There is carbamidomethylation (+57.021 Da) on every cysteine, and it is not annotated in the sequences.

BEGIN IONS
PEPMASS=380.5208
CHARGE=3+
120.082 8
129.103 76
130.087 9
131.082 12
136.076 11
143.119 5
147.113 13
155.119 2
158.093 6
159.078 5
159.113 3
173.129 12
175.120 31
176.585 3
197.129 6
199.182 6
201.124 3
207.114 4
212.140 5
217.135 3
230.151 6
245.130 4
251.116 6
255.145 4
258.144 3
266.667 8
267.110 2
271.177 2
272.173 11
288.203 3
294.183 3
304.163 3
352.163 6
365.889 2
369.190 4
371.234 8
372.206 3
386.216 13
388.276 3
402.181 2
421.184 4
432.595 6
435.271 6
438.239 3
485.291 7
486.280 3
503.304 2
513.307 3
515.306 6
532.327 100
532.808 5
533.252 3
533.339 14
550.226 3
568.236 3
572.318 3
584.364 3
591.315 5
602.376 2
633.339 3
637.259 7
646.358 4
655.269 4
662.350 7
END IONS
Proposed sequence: (+42.01)-AHTSESVNPR
ID confidence: very high
Modifications: acetylation on the N-terminus
Precursor error: +3.4 ppm
Matched intensity: 21%
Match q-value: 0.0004
Precursor neutral mass: 1138.541 Da
Annotation: {"158.093": "y1-NH3", "175.120": "y1", "176.585": "b3²⁺", "251.116": "b2", "255.145": "y2-NH3", "272.173": "y2", "352.163": "b3", "369.190": "y3-NH3", "386.216": "y3", "421.184": "b4-H2O", "550.226": "b5-H2O", "568.236": "b5", "572.318": "y5", "637.259": "b6-H2O", "655.269": "b6"}

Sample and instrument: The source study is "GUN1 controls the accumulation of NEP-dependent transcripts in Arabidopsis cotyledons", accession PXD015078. Sampled organism(s): Arabidopsis thaliana. The sample: strain: Col-0; genotype: wild type; material: seedlings (cotyledons); treatment: none (no lincomycin); time: 6 days after sowing; extract: soluble protein fraction. The peptides come from proteins digested with trypsin. Measurements were performed with Q Exactive as the instrument.